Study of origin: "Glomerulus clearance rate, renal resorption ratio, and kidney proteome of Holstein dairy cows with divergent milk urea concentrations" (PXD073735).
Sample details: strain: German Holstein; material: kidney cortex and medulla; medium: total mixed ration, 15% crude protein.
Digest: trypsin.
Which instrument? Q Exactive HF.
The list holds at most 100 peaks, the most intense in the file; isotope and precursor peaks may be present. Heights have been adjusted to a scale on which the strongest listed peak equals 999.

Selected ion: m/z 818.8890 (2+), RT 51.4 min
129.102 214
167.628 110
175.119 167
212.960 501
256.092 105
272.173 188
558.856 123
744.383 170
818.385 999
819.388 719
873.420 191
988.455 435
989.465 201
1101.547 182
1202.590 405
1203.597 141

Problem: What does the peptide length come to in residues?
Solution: Length: 14 residues.

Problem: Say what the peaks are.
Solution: 175.119 y1 +R, 272.173 y2 +P, 744.383 y6, 873.420 y7 +E, 988.455 y8 +D, 1101.547 y9 +L, 1202.590 y10 +T, 989.465 y8+i, 1203.597 y10+i

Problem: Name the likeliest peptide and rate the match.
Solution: TSVM(ox)TLDETEELPR
Estimated confidence: firm, 99%
Alternative assignments: none close

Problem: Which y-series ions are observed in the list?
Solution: y1, y2, y6, y7, y8, y9 and y10.

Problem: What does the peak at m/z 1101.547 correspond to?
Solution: m/z 1101.547 is assigned as y9, that is, the last 9 residues (LDETEELPR), charge 1+.